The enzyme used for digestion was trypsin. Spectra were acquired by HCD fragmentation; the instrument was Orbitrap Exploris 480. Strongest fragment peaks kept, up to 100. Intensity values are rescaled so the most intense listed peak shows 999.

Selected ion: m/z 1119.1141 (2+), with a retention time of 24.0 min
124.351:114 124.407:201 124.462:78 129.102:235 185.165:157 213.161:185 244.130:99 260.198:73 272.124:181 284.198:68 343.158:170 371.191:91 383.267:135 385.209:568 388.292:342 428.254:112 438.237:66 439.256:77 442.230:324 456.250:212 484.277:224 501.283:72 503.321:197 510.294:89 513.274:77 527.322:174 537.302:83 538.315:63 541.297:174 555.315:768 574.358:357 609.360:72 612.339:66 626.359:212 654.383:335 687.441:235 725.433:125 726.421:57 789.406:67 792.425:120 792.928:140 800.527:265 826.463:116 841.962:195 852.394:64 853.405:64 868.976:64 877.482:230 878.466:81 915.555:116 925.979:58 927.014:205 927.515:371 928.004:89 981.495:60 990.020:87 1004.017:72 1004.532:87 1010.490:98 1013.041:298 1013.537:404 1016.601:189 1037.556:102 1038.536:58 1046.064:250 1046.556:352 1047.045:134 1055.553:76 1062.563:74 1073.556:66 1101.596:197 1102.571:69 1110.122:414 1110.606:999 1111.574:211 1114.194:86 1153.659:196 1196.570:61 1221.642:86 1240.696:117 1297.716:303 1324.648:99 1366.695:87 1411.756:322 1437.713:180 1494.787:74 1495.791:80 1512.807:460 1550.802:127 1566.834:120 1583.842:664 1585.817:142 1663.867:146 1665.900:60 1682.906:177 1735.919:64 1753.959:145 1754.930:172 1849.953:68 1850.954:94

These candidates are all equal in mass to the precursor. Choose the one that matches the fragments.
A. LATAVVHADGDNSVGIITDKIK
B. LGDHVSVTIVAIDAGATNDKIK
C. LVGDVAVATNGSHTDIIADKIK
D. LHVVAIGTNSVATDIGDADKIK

Answer: C
Matched ions (b and y): 7 for A, 6 for B, 34 for C and 8 for D.

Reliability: near certain
Ions assigned: 260.198 y2, 388.292 y3, 503.321 y4, 574.358 y5, 687.441 y6, 800.527 y7, 915.555 y8, 1016.601 y9, 1153.659 y10, 1240.696 y11, 1297.716 y12, 1411.756 y13, 1512.807 y14, 1583.842 y15, 792.425 y15++, 1682.906 y16, 841.962 y16++, 1753.959 y17, 877.482 y17++, 927.014 y18++, 1013.041 y20++, 1062.563 y21++, 213.161 b2, 385.209 b4, 484.277 b5, 555.315 b6, 654.383 b7, 826.463 b9, 1221.642 b13, 1437.713 b15, 1550.802 b16, 1663.867 b17, 1849.953 b19, 1046.064 b21++, 129.102 y1-H2O, 612.339 y11-NH3++, 1494.787 y14-H2O, 1495.791 y14-NH3, 1566.834 y15-NH3, 1665.900 y16-NH3, 1735.919 y17-H2O, 868.976 y17-NH3++, 1004.532 y20-NH3++, 537.302 b6-H2O, 1037.556 b21-NH3++, 185.165 a2, 527.322 a6, 1110.122 p-H2O++, 1110.606 p-NH3++, 244.130 int. DK, 272.124 int. VGD, 371.191 int. VGDV, 428.254 int. IADK, 792.928 y15++ isotope, 927.515 y18++ isotope, 1013.537 y20++ isotope, 1046.556 b21++ isotope, 1850.954 b19 isotope